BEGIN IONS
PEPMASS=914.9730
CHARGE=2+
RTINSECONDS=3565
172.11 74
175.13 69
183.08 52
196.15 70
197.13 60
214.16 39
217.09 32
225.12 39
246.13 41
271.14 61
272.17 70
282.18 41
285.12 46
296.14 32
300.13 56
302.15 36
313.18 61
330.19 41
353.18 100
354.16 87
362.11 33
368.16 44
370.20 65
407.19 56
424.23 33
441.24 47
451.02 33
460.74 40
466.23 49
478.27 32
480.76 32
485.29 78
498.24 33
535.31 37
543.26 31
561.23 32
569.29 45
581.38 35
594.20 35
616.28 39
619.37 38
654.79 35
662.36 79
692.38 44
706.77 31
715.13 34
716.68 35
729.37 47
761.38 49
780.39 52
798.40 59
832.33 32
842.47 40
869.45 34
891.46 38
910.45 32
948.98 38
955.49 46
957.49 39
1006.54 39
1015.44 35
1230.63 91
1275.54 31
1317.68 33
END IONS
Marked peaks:
* 214.16 = a2+
* 225.12 = b2-NH3+
* 313.18 = internal LQA
* 353.18 = b3-NH3+
* 370.20 = b3+
* 407.19 = y3+
* 424.23 = b4-NH3+
* 441.24 = b4+
* 662.36 = y6+
* 891.46 = y8+
* 1230.63 = y11+
* 1317.68 = y12+
Interpretation: QLQAASPELTQAALMEK, good
Chemical formula: C78H133N21O27S; Monoisotopic mass: 1827.9400 Da; Precursor mass error: -4.7 ppm; Backbone bonds with an ion: 7 of 16; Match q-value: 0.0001; Order not shown by the fragments: Q1-Q3, P7-L9, T10-Q11, A12-L14, M15-K17

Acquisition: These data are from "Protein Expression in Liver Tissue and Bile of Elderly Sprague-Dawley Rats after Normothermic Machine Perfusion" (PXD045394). Taxon: Rattus norvegicus. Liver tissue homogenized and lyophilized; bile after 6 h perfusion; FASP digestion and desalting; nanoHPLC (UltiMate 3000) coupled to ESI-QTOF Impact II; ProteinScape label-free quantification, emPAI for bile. Sample details: strain: Sprague-Dawley; material: liver tissue. The proteins were cleaved with trypsin. Which instrument? impact II.